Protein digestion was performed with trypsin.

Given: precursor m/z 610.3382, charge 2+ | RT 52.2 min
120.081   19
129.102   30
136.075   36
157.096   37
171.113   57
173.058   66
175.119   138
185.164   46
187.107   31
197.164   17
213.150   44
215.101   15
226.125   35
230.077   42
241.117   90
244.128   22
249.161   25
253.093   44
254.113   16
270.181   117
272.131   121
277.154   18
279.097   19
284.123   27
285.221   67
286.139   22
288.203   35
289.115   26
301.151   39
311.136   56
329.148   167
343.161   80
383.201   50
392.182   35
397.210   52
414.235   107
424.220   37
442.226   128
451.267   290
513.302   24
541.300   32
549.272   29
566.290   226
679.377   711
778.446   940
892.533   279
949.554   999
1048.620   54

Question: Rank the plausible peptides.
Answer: GDVGLVIDYIR, confident, 98%

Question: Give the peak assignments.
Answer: 129.10 -> int. VG-28 | 136.08 -> Y immonium | 157.10 -> int. VG | 171.11 -> int. GL | 173.06 -> b2 | 175.12 -> y1 | 187.11 -> int. DV-28 | 215.10 -> int. DV | 244.13 -> a3 | 249.16 -> int. YI-28 | 254.11 -> b3-18 | 270.18 -> int. VGL | 277.15 -> int. YI | 279.10 -> int. DY | 288.20 -> y2 | 301.15 -> a4 | 311.14 -> b4-18 | 329.15 -> b4 | 392.18 -> int. IDY | 414.24 -> a5 | 424.22 -> b5-18 | 442.23 -> b5 | 451.27 -> y3 | 513.30 -> a6 | 541.30 -> b6 | 549.27 -> y4-17 | 566.29 -> y4 | 679.38 -> y5 | 778.45 -> y6

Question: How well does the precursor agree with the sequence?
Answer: The calculated m/z is 610.3377, so the error is +0.8 ppm.